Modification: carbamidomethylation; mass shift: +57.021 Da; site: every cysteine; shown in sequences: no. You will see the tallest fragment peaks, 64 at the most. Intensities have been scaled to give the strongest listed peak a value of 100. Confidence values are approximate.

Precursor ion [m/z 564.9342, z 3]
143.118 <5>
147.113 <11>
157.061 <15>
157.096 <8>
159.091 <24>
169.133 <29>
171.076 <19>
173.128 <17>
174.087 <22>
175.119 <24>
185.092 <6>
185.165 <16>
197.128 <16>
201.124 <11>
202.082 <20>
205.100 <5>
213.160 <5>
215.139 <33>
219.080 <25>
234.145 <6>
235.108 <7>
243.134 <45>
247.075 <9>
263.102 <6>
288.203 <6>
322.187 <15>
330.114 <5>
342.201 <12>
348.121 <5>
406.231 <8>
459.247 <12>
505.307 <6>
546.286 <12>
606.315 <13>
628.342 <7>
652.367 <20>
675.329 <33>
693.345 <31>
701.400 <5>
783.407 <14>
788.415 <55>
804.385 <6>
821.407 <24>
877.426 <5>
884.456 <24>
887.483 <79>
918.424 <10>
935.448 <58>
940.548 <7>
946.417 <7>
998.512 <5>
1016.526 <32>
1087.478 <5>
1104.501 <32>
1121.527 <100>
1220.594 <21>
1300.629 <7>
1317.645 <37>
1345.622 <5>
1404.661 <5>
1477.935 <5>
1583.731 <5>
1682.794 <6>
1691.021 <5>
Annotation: 157.096 is SP-CO internal, 159.091 is imm W, 169.133 is PV-CO internal, 174.087 is a2, 175.119 is y1, 185.092 is SP internal, 197.128 is PV internal, 202.082 is b2, 235.108 is SF internal, 322.187 is y2, 459.247 is y3, 606.315 is y4, 675.329 is y5-H2O, 693.345 is y5, 804.385 is y6-NH3, 821.407 is y6, 918.424 is y7-NH3, 935.448 is y7, 1087.478 is b10, 1104.501 is y8-NH3, 1121.527 is y8, 1220.594 is y9, 1300.629 is y10-NH3, 1317.645 is y10
Suggested sequence: NSSSPVWNQSFHFR, 99%
Modified residues: none
Formula: C76H105N23O22
Mass error: +0.2 ppm
Cleavages seen: 11 of 13
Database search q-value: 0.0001
Source protein: Cytosolic phospholipase A2 beta (PLA2G4B, P0C869)
Position in protein: 54-67
Observed mass: 1691.781 Da
Probably co-isolated: DMTMFVTASK (2+, m/z 565.76): 147.113 is y1, 234.145 is y2, 247.075 is b2, 348.121 is b3, 406.231 is y4, 652.367 is y6, 783.407 is y7, 884.456 is y8

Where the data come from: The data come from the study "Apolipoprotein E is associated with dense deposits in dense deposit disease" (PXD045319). The biological material was derived from Homo sapiens. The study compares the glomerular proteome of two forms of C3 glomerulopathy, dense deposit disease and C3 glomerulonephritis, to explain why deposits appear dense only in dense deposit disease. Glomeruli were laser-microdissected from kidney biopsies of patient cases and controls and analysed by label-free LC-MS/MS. Conditions of this sample: material: laser-microdissected glomeruli (FFPE kidney biopsy); clinical group: dense deposit disease. Enzyme: trypsin.